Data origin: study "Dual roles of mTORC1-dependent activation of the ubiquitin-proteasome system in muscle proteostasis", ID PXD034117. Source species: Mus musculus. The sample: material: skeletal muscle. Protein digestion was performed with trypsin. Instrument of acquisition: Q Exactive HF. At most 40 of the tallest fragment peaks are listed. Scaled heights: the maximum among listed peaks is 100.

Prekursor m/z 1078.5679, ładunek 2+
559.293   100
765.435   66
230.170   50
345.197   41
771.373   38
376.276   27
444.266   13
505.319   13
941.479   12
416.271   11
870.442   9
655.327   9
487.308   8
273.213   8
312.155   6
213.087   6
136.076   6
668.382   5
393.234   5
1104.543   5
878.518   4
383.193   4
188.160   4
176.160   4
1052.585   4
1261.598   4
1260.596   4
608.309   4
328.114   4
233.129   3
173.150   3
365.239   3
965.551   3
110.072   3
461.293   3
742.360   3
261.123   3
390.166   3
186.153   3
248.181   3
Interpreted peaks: b3 at 559.293 | y4 at 765.435 | whole tag at 230.170 | b1 at 345.197 | b5 at 771.373 | y1 at 376.276 | b2 at 444.266 | y2 at 505.319 | b7 at 941.479 | a2 at 416.271 | b6 at 870.442 | y2-H2O at 487.308 | int(VDP) at 312.155 | int(DP) at 213.087 | imm(Y) at 136.076 | y3 at 668.382 | b8 at 1104.543 | y5 at 878.518 | int(PDVA) at 383.193 | y7 at 1052.585 | b10-H2O isotope at 1261.598 | b10-H2O at 1260.596 | int(DPD) at 328.114 | int(PY-CO) at 233.129 | y6 at 965.551 | int(PY) at 261.123 | int(PYE) at 390.166
Best candidate: [+229.1629]-DVDPDVAYSSIPYEK[+229.1629] [0.99]
Calculated monoisotopic mass: 2155.1091 Da; Mass error: +5.6 ppm; Matched intensity: 89%; Backbone bonds with an ion: 13 of 14; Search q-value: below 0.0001; Precursor neutral mass: 2155.121 Da